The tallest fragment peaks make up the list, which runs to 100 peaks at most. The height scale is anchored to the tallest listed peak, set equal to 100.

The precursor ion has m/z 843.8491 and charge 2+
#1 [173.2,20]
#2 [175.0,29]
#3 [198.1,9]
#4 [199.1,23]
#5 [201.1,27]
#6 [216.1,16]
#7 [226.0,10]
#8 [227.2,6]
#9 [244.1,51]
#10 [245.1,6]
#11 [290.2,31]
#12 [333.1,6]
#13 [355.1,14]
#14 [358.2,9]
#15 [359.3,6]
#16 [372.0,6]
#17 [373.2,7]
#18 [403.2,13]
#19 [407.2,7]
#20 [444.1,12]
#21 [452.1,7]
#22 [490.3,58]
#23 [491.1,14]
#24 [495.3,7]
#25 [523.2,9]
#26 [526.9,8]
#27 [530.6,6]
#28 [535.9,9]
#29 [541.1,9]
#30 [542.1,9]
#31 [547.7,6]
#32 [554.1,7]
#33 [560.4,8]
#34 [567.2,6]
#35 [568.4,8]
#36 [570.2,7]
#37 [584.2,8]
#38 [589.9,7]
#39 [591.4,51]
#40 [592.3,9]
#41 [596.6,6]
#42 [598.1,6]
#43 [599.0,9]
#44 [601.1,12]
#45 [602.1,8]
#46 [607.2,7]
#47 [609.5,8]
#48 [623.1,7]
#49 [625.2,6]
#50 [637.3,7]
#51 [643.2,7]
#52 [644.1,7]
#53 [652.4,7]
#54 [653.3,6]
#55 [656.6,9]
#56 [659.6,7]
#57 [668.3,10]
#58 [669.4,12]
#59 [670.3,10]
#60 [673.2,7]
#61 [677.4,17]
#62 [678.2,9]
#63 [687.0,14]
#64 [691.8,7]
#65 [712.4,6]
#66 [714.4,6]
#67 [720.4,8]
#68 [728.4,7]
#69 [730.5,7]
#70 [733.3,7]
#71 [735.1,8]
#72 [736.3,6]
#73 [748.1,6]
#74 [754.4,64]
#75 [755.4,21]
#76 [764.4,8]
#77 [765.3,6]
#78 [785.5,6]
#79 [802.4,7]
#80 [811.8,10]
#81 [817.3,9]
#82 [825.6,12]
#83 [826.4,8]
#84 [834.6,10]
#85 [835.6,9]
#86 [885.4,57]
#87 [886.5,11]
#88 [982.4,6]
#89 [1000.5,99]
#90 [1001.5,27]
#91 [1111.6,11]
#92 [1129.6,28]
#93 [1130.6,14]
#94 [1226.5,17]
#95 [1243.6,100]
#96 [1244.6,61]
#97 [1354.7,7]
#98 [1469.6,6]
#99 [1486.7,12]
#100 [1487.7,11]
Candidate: AEDQNEDMYTSIDR (0.99)
Modified residues: none
Chemical formula: C67H103N19O30S
Mass error: -0.1 ppm
Explained intensity: 56%
Bond coverage: 11 of 13
Taxon: Ruminiclostridium cellulolyticum
Observed mass: 1685.684 Da
Matched peaks: 175.0 y1, 290.2 y2, 403.2 y3, 490.3 y4, 591.4 y5, 754.4 y6, 885.4 y7, 1000.5 y8, 1129.6 y9, 1243.6 y10, 1486.7 y12, 201.1 b2, 444.1 b4, 802.4 b7, 982.4 y8-H2O, 1226.5 y10-NH3, 1354.7 y11-NH3, 1469.6 y12-NH3, 669.4 b6-H2O, 173.2 a2, 491.1 y4 iso1, 592.3 y5 iso1, 755.4 y6 iso1, 886.5 y7 iso1, 1001.5 y8 iso1, 1130.6 y9 iso1, 1244.6 y10 iso1, 1487.7 y12 iso1

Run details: Conditions of this sample: organism: Ruminiclostridium cellulolyticum + Desulfovibrio vulgaris + Methanospirillum hungatei + Methanosaeta concilii; strain: H10 + Hildenborough + JF-1 + GP6; material: cells (quad-culture cell pellet); medium: modified VM medium with 10 g/L cellulose. Proteolytic enzyme: trypsin. Precursors were fragmented using HCD; instrument: LTQ Orbitrap Elite. Fragment masses are of low resolution, good to about 0.5 m/z.